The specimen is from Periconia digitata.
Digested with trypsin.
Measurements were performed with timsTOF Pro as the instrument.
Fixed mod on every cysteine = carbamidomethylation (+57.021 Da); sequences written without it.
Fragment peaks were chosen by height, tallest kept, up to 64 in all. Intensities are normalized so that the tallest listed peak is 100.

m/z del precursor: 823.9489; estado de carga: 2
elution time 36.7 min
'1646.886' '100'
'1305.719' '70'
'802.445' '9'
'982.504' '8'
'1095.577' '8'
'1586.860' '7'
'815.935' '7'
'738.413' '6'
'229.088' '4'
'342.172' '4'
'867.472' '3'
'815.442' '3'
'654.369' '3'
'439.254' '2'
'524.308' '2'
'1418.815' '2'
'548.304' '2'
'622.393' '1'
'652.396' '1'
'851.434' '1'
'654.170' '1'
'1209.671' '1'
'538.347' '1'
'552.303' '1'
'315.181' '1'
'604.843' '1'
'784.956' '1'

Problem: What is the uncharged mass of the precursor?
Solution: 1645.883 Da = 2 × (m/z − 1.00728).

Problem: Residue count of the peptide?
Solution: The peptide has 14 residues.

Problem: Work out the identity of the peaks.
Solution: b3 = 342.17; int. PILD = 439.25; y4 = 538.35; y9 2+ = 548.30; b5 = 552.30; y10 2+ = 604.84; y5 = 652.40; y13 2+ = 738.41; precursor-NH3 2+ = 815.44; y7 = 867.47; y8 = 982.50; y9 = 1095.58; y11 = 1305.72; y12 = 1418.82; precursor = 1646.89

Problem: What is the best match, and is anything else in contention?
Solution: [+43.0058]-QGLPILDQSNLLHR (prob. 90%)

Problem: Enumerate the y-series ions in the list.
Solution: y4, y5, y7, y8, y9, y10, y11, y12 and y13.

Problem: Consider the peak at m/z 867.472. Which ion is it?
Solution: The ion y7 accounts for m/z 867.472: the last 7 residues (QSNLLHR), charge 1+.

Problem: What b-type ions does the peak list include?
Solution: b3 and b5.

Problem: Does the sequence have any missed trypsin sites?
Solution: No missed sites.